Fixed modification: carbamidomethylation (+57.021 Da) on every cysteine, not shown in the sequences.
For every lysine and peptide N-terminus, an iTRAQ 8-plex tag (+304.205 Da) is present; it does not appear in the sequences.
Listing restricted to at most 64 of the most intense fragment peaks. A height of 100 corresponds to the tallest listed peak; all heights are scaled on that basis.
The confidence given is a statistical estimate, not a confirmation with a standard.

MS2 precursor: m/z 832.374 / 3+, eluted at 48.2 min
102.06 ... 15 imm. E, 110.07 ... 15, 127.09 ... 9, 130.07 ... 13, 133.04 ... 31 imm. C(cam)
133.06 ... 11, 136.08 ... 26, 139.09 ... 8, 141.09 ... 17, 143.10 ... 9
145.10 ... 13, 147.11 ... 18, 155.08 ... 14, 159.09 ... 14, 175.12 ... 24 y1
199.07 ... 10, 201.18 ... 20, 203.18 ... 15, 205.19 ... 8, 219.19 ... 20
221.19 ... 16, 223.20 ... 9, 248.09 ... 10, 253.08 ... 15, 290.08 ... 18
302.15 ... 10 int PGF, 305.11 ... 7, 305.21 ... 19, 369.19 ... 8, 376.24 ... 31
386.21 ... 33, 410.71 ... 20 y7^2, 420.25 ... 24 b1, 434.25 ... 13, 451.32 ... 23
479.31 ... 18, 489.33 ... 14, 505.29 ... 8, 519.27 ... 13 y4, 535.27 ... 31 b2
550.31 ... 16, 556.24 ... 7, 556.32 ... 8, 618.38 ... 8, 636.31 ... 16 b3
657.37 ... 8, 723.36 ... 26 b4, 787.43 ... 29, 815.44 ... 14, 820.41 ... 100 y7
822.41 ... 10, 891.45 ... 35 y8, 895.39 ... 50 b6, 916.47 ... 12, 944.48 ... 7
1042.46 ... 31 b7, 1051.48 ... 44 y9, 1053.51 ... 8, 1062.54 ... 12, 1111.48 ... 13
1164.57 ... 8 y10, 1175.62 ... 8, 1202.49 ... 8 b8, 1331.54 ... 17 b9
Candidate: DN[Deamidated]TSGDFCELCAPGFVMNR
Conf.: secure
Alternative assignments: none in contention
Modifications: deamidation on N2
Molecular formula: C97[13C]7H159N28[15N]O36S3
Calculated monoisotopic mass: 2494.0870 Da
Intensity explained: 44%
Organism: Penaeus vannamei
Neutral mass: 2494.100 Da
Stretches of unproven order: G5-D6, P13-F15, V16-N18

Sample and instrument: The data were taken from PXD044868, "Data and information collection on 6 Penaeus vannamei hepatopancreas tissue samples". Organism of origin: Penaeus vannamei. The sample: material: hepatopancreas; treatment: white spot syndrome virus infection; time: 12 h post infection. Digest: trypsin. The spectra were recorded on Q Exactive HF.